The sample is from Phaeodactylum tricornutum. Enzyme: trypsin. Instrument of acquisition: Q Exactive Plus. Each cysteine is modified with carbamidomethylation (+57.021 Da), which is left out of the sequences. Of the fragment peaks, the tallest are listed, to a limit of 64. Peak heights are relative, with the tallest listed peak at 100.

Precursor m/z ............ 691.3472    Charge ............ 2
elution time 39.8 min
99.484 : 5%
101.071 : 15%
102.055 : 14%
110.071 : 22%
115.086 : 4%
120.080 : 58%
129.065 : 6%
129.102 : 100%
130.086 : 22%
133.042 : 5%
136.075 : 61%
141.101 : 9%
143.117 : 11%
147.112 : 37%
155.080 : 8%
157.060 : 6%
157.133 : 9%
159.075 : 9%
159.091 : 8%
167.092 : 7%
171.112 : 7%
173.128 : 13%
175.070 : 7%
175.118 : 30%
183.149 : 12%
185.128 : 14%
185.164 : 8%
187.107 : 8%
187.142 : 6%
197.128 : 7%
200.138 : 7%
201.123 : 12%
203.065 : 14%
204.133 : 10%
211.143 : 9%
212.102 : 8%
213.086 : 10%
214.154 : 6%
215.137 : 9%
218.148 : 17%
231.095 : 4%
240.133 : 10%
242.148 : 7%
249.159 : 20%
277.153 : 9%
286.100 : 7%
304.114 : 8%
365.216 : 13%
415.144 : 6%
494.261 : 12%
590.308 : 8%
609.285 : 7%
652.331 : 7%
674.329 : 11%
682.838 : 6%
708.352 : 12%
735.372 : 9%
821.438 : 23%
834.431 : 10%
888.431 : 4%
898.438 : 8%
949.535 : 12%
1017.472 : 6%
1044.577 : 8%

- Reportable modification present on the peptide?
  No modification to report.

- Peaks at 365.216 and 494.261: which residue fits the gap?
  The spacing of 129.045 matches glutamate (E), whose residue mass is 129.043.

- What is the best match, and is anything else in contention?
  - SDTEKLVDEFAK	very high, 99%

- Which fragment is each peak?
  129.10 -> y1-H2O; 120.08 -> immonium F; 147.11 -> y1; 821.44 -> y7; 130.09 -> y1-NH3; 218.15 -> y2; 203.07 -> b2; 102.06 -> immonium E; 365.22 -> y3; 708.35 -> y6; 949.54 -> y8; 494.26 -> y4; 201.12 -> y2-NH3; 674.33 -> b6; 304.11 -> b3; 590.31 -> y10++; 200.14 -> y2-H2O; 286.10 -> b3-H2O; 609.29 -> y5; 175.07 -> a2; 682.84 -> precursor-NH3++; 415.14 -> b4-H2O; 1017.47 -> b9; 888.43 -> b8

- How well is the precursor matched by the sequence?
  A theoretical m/z of 691.3459 puts the error at +1.9 ppm.

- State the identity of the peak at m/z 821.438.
  For m/z 821.438, the assignment is y7: the last 7 residues (LVDEFAK), charge 1+.

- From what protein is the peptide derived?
  P1B, P type ATPase (ATPase5-1B, B7G6B2), residues 332 to 343 (shared; other genes: 2).

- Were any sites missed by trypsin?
  1, on the C-terminal side of K5.